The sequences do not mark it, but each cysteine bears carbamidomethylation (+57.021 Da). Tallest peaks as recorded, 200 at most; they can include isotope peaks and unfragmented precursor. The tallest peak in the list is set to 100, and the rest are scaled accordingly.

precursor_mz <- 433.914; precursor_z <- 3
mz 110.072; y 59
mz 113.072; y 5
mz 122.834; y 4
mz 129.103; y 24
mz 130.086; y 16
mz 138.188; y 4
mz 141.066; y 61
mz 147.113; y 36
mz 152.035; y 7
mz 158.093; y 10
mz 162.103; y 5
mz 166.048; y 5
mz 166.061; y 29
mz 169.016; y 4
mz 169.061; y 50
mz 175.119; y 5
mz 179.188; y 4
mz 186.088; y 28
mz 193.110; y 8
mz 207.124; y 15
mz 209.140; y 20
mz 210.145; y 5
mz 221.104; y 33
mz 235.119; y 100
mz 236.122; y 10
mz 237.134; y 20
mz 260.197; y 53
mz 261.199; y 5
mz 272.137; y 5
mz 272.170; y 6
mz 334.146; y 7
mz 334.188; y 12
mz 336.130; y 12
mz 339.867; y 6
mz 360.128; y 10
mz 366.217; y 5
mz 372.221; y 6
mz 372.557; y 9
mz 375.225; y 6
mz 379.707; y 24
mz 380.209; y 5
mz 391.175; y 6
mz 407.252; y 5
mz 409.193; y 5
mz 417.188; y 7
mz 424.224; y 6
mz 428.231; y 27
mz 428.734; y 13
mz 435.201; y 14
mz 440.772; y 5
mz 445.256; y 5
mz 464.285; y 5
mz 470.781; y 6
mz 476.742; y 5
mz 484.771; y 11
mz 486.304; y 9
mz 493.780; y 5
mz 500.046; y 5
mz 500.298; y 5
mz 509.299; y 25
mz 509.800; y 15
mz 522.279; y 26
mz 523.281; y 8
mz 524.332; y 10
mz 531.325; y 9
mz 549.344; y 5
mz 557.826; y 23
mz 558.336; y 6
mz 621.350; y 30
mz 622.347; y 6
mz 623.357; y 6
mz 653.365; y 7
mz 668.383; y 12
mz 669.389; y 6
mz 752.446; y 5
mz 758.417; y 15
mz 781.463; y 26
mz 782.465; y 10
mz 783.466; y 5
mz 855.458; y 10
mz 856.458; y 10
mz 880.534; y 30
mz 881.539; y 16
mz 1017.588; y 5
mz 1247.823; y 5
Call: ANPHVIHRDIK
Chance of being right: 99%
Modified residues: none
Monoisotopic mass: 1298.7208 Da
Bonds covered: 9 of 10
Fragment assignments: 110.07: imm(H) | 129.10: y1-H2O | 130.09: y1-NH3 | 147.11: y1 | 158.09: a2 | 169.06: b2-NH3 | 186.09: b2 | 260.20: y2 | 261.20: y2 isotope | 334.19: internal PHV | 339.87: y8+++ | 372.22: y9+++ | 375.23: y3 | 407.25: internal IHR | 409.19: internal HRD | 440.77: y7++ | 500.30: y8-H2O++ | 509.30: y8++ | 509.80: y8++ isotope | 522.28: internal IHRD | 523.28: internal IHRD isotope | 531.33: y4 | 557.83: y9++ | 668.38: y5 | 669.39: y5 isotope | 781.46: y6 | 782.47: y6 isotope | 783.47: y6 2nd isotope | 880.53: y7 | 881.54: y7 isotope | 1017.59: y8

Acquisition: Peptides were produced with trypsin as the protease. Spectra were acquired by HCD fragmentation; the instrument was Q Exactive HF.